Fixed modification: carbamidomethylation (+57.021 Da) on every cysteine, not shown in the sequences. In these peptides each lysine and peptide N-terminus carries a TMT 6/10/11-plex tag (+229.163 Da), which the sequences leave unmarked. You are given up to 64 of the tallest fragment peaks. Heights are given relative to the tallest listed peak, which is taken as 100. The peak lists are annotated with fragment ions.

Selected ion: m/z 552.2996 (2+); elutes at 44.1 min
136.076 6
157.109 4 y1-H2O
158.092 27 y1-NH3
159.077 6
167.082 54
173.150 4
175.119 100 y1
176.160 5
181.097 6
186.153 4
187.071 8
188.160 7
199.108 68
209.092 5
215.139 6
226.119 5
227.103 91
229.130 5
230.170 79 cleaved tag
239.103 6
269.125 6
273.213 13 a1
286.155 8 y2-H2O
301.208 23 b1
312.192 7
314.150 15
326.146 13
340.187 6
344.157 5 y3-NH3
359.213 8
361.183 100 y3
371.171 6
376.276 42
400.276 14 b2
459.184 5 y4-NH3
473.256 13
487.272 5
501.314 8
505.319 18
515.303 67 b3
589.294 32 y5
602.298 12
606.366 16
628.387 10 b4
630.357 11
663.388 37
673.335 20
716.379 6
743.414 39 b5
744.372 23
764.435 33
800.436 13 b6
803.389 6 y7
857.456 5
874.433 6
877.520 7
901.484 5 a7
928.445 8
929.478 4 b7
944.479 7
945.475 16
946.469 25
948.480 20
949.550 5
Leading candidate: AVDIDGER
Conf.: high, 99%
Could also be: none found
Formula: C43[13C]4H79N12[15N]O17; Calculated mass: 1102.5821 Da; Precursor mass error: +2.3 ppm; Cleavages seen: 7 of 7; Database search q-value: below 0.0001; Source protein: Ras-related protein Rab-33B (Rab33b, O35963); Position in protein: 74-81; Taxon: Mus musculus; Neutral mass: 1102.585 Da

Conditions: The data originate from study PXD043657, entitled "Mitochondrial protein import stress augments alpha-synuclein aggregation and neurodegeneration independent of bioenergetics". This sample is of Mus musculus origin. Experimental condition: material: spinal cord, Triton X-100 insoluble fraction; extract: 0.5% Triton X-100 insoluble fraction. Enzymatic digestion was performed using trypsin. The mass spectrometer was Orbitrap Fusion Lumos.